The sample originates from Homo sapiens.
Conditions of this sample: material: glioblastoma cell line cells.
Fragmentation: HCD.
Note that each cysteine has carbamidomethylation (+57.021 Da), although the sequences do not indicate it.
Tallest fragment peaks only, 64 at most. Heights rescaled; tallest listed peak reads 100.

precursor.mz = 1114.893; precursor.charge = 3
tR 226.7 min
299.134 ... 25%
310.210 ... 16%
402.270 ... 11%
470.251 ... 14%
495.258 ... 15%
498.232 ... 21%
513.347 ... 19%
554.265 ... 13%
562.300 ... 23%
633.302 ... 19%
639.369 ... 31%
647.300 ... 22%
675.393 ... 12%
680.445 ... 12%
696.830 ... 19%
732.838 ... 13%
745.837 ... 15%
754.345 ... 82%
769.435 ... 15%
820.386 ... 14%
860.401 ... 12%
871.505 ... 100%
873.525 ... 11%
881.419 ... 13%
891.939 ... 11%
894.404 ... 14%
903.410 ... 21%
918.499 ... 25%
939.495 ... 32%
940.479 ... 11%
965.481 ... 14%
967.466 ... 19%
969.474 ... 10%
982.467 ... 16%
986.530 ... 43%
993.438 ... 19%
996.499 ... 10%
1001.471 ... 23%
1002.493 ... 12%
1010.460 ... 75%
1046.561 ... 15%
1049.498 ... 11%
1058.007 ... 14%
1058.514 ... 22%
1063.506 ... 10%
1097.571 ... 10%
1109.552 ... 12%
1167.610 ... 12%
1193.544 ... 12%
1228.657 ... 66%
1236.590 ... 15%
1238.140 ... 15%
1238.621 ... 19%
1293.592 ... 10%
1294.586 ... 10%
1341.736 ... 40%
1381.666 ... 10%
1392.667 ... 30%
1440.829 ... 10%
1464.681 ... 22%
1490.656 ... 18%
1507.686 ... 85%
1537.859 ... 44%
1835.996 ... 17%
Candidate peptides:
  (carb)-SALGSHREEPWVDPNSPVLLEDPVLCALAK: 99%
Chemical formula: C147H232N40O47S
Monoisotopic mass: 3341.6714 Da
Backbone bonds with an ion: 13 of 29
Measured neutral mass: 3341.657 Da
Order not fixed by the main ion series: S1-E8, P14-S16, P17-V18, L20-E21, P23-L25, A27-K30
Fragment matches: y8+ = 871.505; b13+ = 1507.686; b13++ = 754.345; b9+ = 1010.460; y11+ = 1228.657; y14+ = 1537.859; y9+ = 986.530; y12+ = 1341.736; b12+ = 1392.667; internal PNS = 299.134; y17++ = 918.499; b18++ = 1001.471; y5+ = 562.300; b11++ = 647.300; b19++ iso1 = 1058.514; b16++ = 903.410; internal PWVD = 498.232; b12++ = 696.830; b9-NH3+ = 993.438; b13-NH3+ = 1490.656; y17+ = 1835.996; a9+ = 982.467; internal PVL = 310.210; b22++ = 1236.590; b13-NH3++ = 745.837; y14++ = 769.435; internal PNSPV = 495.258; b19++ = 1058.007; b16-H2O++ = 894.404; b10++ = 554.265; b8+ = 881.419; b19-NH3++ = 1049.498; y4+ = 402.270; y10-H2O+ = 1097.571; b11+ iso1 = 1294.586; b11+ = 1293.592